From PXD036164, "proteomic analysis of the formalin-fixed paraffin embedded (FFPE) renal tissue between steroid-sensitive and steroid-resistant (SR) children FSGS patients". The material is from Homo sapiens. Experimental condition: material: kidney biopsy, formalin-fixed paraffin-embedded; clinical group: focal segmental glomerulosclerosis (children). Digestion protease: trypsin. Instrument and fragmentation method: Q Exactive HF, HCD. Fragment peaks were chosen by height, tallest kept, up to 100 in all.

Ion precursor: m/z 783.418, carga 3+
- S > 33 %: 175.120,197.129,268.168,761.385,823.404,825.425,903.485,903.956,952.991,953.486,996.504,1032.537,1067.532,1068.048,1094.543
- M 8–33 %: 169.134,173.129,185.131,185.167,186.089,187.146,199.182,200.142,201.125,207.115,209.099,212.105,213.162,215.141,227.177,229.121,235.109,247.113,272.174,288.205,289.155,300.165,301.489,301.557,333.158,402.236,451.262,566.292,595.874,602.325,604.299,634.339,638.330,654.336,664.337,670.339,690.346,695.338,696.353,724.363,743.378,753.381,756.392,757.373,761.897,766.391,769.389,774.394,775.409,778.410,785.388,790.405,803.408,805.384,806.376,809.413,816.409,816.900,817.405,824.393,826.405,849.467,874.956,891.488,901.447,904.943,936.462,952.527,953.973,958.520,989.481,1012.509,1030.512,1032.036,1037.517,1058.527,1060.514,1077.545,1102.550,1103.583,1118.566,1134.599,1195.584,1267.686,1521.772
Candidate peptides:
- LTAASVGVQGSGWGWLGFNK[Methyl]E[Methyl]R (80%)
Explained peaks:
ion	m/z
y1	175.120
a2	187.146
b2-H2O	197.129
b2	215.141
b3-H2O	268.168
y2-H2O	300.165
y12-NH3^2	724.363
y13^2	761.385
y6	778.410
y14-H2O^2	816.409
y14-NH3^2	816.900
y14-NH3^2+i	817.405
y14^2	825.425
y15^2	874.956
y7	891.488
y17^2	952.991
y17^2+i	953.486
y18^2	996.504
y19^2	1032.036
y20-H2O^2	1058.527
y20^2	1067.532
y9	1134.599
y13	1521.772